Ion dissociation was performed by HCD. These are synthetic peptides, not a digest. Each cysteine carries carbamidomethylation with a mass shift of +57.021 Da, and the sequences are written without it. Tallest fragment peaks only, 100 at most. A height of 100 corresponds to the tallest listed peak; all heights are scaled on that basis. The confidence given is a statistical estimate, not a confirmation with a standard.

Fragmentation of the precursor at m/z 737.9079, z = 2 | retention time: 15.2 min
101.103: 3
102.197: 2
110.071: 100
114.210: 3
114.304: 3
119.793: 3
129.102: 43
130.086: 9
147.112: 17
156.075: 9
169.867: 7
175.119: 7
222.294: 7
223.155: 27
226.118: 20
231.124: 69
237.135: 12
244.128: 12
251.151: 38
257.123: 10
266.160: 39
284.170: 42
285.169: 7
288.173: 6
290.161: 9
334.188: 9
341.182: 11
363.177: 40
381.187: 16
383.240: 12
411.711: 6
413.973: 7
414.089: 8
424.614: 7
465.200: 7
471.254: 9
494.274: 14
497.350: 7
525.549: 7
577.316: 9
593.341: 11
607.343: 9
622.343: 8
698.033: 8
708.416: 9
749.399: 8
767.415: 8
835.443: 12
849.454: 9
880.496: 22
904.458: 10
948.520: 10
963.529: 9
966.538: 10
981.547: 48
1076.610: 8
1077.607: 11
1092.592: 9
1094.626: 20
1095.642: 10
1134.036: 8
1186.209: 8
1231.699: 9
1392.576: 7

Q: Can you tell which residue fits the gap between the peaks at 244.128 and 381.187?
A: Gap of 137.059 observed, consistent with residue mass 137.059 for histidine (H).

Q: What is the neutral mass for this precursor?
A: The calculation (m/z − 1.00728) × 2 returns 1473.801 Da.

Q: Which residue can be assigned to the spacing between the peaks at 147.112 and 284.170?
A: The step is 137.058; histidine (H) has residue mass 137.059 and matches it.

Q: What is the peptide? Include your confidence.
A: DKHLTLQQQVHK, probability 0.99

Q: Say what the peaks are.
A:
147.11,y1
284.17,y2
383.24,y3
767.42,y6
880.50,y7
981.55,y8
1094.63,y9
1231.70,y10
244.13,b2
381.19,b3
494.27,b4
708.42,b6
1092.59,b9
129.10,y1-H2O
130.09,y1-NH3
266.16,y2-H2O
622.34,y5-NH3
963.53,y8-H2O
1076.61,y9-H2O
1077.61,y9-NH3
607.34,y10-H2O++
226.12,b2-H2O
363.18,b3-H2O
577.32,b5-H2O
223.16,internal HL-CO
237.14,internal VH
251.15,internal HL
257.12,internal QQ
471.25,internal TLQQ
110.07,immonium H